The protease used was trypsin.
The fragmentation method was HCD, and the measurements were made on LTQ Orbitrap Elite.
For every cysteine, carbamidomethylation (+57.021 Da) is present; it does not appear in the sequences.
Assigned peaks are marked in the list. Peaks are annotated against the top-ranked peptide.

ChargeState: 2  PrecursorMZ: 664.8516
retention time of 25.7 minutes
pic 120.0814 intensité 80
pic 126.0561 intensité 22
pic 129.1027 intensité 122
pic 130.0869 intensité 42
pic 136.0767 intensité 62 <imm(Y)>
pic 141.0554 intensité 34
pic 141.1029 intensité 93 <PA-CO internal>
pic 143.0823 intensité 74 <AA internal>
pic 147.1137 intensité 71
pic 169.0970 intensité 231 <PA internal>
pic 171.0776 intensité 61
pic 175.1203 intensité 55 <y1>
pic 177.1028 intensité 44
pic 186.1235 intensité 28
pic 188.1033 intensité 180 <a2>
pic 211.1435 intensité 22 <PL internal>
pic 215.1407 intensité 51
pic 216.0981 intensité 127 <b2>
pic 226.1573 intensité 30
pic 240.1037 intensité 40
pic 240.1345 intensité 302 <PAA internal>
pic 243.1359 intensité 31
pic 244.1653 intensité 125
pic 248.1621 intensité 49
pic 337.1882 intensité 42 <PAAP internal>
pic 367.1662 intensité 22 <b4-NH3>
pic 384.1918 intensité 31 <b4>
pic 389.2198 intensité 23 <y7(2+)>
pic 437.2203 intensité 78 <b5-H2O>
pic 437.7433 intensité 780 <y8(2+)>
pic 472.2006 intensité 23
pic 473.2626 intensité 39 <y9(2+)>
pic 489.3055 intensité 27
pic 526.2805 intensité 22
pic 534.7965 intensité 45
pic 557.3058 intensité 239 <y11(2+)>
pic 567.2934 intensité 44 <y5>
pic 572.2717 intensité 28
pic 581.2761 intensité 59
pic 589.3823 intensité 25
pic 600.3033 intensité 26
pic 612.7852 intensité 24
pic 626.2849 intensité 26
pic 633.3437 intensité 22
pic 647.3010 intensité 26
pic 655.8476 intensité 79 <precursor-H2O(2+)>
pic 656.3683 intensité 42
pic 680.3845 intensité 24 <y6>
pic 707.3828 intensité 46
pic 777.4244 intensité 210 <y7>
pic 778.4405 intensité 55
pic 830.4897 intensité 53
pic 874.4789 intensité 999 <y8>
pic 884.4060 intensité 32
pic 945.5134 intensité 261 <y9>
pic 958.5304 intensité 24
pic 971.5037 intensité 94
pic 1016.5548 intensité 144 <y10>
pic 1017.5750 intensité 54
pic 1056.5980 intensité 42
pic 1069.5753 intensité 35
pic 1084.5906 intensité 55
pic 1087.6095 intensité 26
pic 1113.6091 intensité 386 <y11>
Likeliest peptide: NTPAAPPLYATGR
How sure: 0.99
Competing matches: none found
Mods: none; Molecular formula: C59H93N17O18; Calculated mass: 1327.6884 Da; Precursor error: +0.1 ppm; Cleavages seen: 8 of 12; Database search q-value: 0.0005; Observed mass: 1327.689 Da